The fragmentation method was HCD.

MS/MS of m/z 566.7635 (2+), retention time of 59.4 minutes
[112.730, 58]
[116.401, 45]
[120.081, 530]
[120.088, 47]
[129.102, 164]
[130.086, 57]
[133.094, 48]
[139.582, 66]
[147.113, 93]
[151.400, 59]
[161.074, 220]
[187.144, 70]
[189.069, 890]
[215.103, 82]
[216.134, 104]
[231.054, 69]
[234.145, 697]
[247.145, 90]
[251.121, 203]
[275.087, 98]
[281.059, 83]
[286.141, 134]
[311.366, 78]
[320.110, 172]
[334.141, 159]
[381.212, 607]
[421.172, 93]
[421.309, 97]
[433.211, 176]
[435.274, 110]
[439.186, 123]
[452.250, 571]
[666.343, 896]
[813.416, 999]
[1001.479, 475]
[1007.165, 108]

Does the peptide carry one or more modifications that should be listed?
No, none.

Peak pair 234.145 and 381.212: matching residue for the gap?
The residue matching the gap of 147.067 is phenylalanine (F), residue mass 147.068.

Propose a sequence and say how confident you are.
MGMFVDAFSK
Assignment confidence: very high, 99%

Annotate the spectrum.
y1: 147.113
y2: 234.145
y3: 381.212
y4: 452.250
y6: 666.343
y7: 813.416
y9: 1001.479
b2: 189.069
b3: 320.110
y1-H2O: 129.102
y1-NH3: 130.086
y2-H2O: 216.134
a2: 161.074
internal-VD: 215.103
internal-FV: 247.145
internal-VDA: 286.141
internal-DAF: 334.141
internal-DAFS: 421.172
internal-FVDA: 433.211
F immonium: 120.081

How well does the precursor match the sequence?
The m/z calculates to 566.7619, so the error is +2.8 ppm.

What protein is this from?
Exocyst complex component 8 (EXOC8, Q8IYI6), residues 497 to 506.